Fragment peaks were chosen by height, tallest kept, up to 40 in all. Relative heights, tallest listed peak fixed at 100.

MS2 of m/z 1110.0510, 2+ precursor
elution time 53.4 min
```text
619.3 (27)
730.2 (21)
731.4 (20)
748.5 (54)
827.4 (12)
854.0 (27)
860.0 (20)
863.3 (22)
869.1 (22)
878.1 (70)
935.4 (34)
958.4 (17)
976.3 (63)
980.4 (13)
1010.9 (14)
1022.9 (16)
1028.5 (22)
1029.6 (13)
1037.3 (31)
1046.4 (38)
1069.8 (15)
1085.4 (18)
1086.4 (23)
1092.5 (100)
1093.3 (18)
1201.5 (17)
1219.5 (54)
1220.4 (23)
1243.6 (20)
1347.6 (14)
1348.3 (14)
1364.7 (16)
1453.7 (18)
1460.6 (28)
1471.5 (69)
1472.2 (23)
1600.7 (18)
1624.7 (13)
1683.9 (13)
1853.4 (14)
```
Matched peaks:
mz,ion
619.3,y6+
730.2,y7-H2O+
748.5,y7+
863.3,y8+
869.1,y15-H2O++
878.1,y15++
935.4,y16++
958.4,y9-H2O+
976.3,y9+
980.4,b17++
1037.3,b18++
1086.4,y10-H2O+
1201.5,y11-H2O+
1219.5,y11+
1220.4,y11+ isotope
1243.6,b10+
1347.6,y12+
1453.7,b12-H2O+
1460.6,y13+
1471.5,b12+
1600.7,b13+
1683.9,b14-H2O+
Proposed peptide: SYVDMYLKDKLDETGNSLK
Conf.: very strong
Other candidates: none close
Mass error: +2.1 ppm | Explained intensity: 62% | Backbone bonds with an ion: 11 of 18 | From protein: DNA topoisomerase 2-alpha (TOP2A, P11388) | Residues: 269-287 | Precursor neutral mass: 2218.087 Da

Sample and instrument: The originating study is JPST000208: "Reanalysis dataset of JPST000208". The sample was sourced from Homo sapiens. The sample: material: cultured cells; health: colorectal cancer; mixed cell lines: SW480 (non-metastatic) and SW620 (metastatic). Proteins were digested with trypsin. Recorded on LTQ Orbitrap Velos. Expect fragment mass errors of up to 0.5 m/z.